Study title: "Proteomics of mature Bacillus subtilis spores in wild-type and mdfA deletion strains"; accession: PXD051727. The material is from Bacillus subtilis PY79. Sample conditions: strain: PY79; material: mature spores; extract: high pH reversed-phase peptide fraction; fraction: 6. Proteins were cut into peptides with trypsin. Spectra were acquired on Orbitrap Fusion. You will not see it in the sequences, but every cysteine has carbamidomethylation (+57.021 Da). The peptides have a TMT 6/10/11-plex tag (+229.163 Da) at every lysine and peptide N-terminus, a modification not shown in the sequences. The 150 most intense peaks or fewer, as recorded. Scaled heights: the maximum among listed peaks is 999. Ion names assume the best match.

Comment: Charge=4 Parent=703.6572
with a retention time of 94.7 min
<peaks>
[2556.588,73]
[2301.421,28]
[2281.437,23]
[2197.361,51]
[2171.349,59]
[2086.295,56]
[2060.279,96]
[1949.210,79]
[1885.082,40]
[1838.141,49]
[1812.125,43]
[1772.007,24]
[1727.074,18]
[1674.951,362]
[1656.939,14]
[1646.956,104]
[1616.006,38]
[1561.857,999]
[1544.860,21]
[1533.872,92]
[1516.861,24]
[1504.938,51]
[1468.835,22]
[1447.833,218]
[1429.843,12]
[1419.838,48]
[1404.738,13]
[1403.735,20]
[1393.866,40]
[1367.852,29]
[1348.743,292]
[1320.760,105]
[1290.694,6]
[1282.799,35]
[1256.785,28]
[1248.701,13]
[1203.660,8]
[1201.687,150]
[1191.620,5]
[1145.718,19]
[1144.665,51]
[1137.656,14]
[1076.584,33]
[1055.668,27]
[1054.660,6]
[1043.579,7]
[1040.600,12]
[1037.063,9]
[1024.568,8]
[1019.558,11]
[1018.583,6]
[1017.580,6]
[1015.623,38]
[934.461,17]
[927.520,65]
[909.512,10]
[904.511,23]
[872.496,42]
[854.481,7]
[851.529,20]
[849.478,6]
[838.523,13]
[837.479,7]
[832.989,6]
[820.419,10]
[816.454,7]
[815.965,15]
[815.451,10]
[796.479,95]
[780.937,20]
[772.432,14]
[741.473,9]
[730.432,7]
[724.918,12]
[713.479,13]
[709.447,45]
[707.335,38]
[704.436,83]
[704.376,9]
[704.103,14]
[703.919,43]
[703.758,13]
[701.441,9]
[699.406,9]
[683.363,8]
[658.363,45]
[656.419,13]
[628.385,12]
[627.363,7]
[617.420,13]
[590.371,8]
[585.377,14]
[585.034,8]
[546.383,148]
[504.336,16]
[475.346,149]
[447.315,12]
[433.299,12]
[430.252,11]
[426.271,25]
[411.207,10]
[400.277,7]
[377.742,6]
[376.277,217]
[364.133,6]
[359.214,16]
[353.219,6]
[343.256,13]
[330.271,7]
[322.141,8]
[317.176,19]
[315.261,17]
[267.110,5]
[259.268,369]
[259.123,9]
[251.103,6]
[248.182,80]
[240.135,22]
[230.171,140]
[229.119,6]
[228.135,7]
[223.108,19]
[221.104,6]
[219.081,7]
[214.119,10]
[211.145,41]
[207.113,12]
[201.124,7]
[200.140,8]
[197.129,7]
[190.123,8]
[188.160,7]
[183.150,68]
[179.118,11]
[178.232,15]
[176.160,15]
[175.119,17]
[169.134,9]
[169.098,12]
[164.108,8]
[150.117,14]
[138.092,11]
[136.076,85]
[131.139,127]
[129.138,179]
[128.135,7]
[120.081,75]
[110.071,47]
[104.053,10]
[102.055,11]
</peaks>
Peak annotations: 376.28: y(1) +K; 475.35: y(2) +V; 546.38: y(3) +A; 709.45: y(4) +Y; 796.48: y(5) +S; 927.52: y(6) +M; 1040.60: y(7) +I; 1137.66: y(8) +P; 359.21: b(1) +E; 430.25: b(2) +A; 658.36: b(4) +LD; 1015.62: b(5) +K; 1144.67: b(6) +E; 1201.69: b(7) +G; 1447.83: b(9) +FV; 1561.86: b(10) +N; 1674.95: b(11) +I; 1772.01: b(12) +P; 1885.08: b(13) +I; 909.51: y(6)-H2O; 772.43: b(10)-H2O++; 1656.94: b(11)-H2O; 1043.58: b(15)-NH3++; 1419.84: a(9); 1533.87: a(10); 1646.96: a(11); 699.41: prec-NH3++++; 183.15: int. IP-CO; 200.14: int. NI-CO; 201.12: int. LD-CO; 211.15: int. IP; 214.12: int. VN; 219.08: int. MS; 223.11: int. SY-CO; 228.14: int. NI; 229.12: int. LD; 251.10: int. SY; 322.14: int. SYA; 102.06: E immonium; 104.05: M immonium; 120.08: F immonium; 136.08: Y immonium; 230.17: cleaved tag; 128.14: reporter ion; 129.14: reporter ion; 131.14: reporter ion
Likeliest peptide: EALDKEGFVNIPIMSYAVK (99%)
Molecular formula: C121[13C]12H214N25[15N]3O35S; Calculated mass: 2810.5861 Da; Precursor mass error: +4.8 ppm; Intensity explained: 57%; Residues the ladder does not order: L3-D4, F8-V9